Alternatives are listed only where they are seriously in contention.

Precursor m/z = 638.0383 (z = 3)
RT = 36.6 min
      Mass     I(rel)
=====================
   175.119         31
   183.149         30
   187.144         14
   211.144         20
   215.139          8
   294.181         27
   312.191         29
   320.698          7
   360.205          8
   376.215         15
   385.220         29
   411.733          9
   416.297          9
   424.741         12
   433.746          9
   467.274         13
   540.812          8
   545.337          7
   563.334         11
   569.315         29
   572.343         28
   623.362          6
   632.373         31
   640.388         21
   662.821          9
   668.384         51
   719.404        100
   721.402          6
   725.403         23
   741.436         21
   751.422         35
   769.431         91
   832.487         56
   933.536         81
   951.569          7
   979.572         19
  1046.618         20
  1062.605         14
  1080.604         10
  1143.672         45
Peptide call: ARLNGGVTPLTLSSELKR
Probability: 99%
Other possibilities: none
Modified residues: none | Intensity explained: 93% | Backbone bonds with an ion: 11 of 17 | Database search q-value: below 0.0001 | Source protein: Soluble lytic murein transglycosylase SdpA (sdpA, A0A0H3C7P1) | Protein positions: 663-680 | Order taken from the database: A1-G6, L16-K17
Ion assignments: 175.12 y1 | 183.15 int PL-28 | 187.14 int LT-28 | 211.14 int PL | 215.14 int LT | 294.18 int TPL-18 | 312.19 int TPL | 360.21 y6^2 | 376.22 b8-18^2 | 385.22 b8^2 | 416.30 y3 | 424.74 b9-18^2 | 433.75 b9^2 | 467.27 y8^2 | 540.81 b11^2 | 545.34 y4 | 563.33 y10-18^2 | 569.32 b6 | 572.34 y10^2 | 632.37 y5 | 640.39 a7 | 668.38 b7 | 719.40 y6 | 741.44 a8 | 751.42 b8-18 | 769.43 b8 | 832.49 y7 | 933.54 y8 | 951.57 a10 | 979.57 b10 | 1046.62 y9 | 1062.61 b11-18 | 1143.67 y10

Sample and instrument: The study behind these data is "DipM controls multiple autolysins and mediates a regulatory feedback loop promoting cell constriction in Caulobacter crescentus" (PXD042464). The sample derives from Caulobacter vibrioides. Sample conditions: strain: NA1000 derivative; material: cells; extract: anti-FLAG co-immunoprecipitation after formaldehyde crosslinking. Digestion was done with trypsin. Instrument and fragmentation method: Q Exactive Plus, HCD.